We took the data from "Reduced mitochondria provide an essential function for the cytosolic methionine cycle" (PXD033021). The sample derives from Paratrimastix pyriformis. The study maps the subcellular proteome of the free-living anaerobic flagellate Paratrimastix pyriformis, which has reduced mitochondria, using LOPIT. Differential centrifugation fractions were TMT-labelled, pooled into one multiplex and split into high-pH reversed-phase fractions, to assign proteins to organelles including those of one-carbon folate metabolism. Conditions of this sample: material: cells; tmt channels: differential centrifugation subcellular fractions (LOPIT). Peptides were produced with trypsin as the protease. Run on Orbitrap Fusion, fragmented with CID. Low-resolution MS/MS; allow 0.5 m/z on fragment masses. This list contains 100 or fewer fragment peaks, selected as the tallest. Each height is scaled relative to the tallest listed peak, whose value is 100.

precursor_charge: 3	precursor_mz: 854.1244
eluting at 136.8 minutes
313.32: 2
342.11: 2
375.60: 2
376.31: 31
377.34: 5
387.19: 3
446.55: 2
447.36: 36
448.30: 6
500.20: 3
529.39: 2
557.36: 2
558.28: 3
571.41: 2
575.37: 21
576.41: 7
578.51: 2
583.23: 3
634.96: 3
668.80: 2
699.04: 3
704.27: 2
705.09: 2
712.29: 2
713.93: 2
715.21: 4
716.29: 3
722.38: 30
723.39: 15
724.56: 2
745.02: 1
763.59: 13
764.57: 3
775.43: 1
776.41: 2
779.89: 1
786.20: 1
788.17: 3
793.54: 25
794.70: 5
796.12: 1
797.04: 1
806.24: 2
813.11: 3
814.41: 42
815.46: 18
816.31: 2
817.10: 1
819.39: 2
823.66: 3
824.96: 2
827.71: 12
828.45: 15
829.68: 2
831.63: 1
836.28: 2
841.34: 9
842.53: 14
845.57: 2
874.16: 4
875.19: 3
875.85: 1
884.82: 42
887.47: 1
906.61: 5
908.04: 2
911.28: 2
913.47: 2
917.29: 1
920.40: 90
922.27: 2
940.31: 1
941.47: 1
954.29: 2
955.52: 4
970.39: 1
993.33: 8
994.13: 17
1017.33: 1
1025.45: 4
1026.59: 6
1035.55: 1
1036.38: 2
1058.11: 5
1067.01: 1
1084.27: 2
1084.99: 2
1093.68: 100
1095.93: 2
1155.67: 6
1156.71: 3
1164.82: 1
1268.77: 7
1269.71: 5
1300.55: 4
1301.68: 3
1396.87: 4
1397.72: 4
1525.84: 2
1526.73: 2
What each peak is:
  376.31 y1
  377.34 y1 isotope
  447.36 y2
  448.30 y2 isotope
  529.39 b3
  557.36 y3-H2O
  575.37 y3
  576.41 y3 isotope
  578.51 b9++
  634.96 b10++
  699.04 b11++
  722.38 y4
  723.39 y4 isotope
  763.59 b12++
  793.54 y5
  794.70 y5 isotope
  814.41 b6
  815.46 b6 isotope
  827.71 b13++
  874.16 y13++
  884.82 b14++
  906.61 y6
  920.40 b15++
  993.33 b16++
  1026.59 b8
  1084.27 b18-H2O++
  1155.67 b9
  1156.71 b9 isotope
  1268.77 b10
  1269.71 b10 isotope
  1396.87 b11
  1397.72 b11 isotope
  1525.84 b12
  1526.73 b12 isotope
Call: [TMT6plex]-ALDGEVPDELQEEIAFQAK[TMT6plex] (confident, 99%)
Modifications: a TMT 6/10/11-plex tag on the N-terminus and a TMT 6/10/11-plex tag on K19; Formula: C108[13C]8H184N24[15N]2O38; Calculated monoisotopic mass: 2559.3474 Da; Explained intensity: 63%; Cleavages seen: 13 of 18; Measured neutral mass: 2559.351 Da; Order not shown by the fragments: A1-D3, G4-V6, P7-D8